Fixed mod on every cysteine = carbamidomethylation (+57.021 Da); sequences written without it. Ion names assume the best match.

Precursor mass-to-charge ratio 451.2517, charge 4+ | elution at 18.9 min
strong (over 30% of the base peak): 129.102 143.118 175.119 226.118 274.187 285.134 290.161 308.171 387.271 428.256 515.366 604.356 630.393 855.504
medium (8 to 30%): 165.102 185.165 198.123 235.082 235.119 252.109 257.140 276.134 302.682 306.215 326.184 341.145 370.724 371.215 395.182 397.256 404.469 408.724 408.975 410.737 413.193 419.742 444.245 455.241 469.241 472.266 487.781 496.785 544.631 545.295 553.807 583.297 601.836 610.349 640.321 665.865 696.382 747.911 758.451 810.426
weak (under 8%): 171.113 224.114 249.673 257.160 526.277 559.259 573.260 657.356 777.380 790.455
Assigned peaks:
428.256  y7++
274.187  y2
387.271  y3
855.504  y7
308.171  b3
143.118  a2
175.119  y1
290.161  b3-H2O
285.134  internal HF
515.366  y4
226.118  internal PQ
630.393  y5
758.451  y6
583.297  b5
252.109  internal NH
257.140  internal HF-CO
341.145  internal PQD
496.785  y8++
276.134  internal FQ
544.631  y13+++
665.865  y11-NH3++
408.724  y13++++
408.975  y13++++ isotope
487.781  y8-H2O++
413.193  internal HFQ
455.241  b4
610.349  y10++
235.119  internal HP
370.724  y6-H2O++
810.426  b7
545.295  y9-NH3++
553.807  y9++
747.911  y12++
469.241  internal PQDK
696.382  b6
198.123  internal PQ-CO
419.742  y7-NH3++
601.836  y10-NH3++
371.215  y6-NH3++
526.277  internal LHFQ
249.673  y4-NH3++
224.114  internal NH-CO
171.113  b2
257.160  y2-NH3
Peptide candidates:
#1 GLHFQINHPQDKLVR	0.99
Modified residues: none
Elemental formula: C81H128N26O21
Calculated mass: 1800.9747 Da
Precursor error: +1.6 ppm
Explained intensity: 79%
Bond coverage: 13 of 14
Source protein: dTDP-4-dehydrorhamnose 3,5-epimerase (rfbC, C7G9J8)
Taxon: Roseburia intestinalis

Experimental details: Taxonomy: Roseburia intestinalis L1-82. Experimental condition: strain: L1-82; genome: PRJNA30005; medium: YCFA with 0.5% glucose; time: mid-exponential phase. Digestion of the proteins employed trypsin. Data were collected with HCD fragmentation on Q Exactive.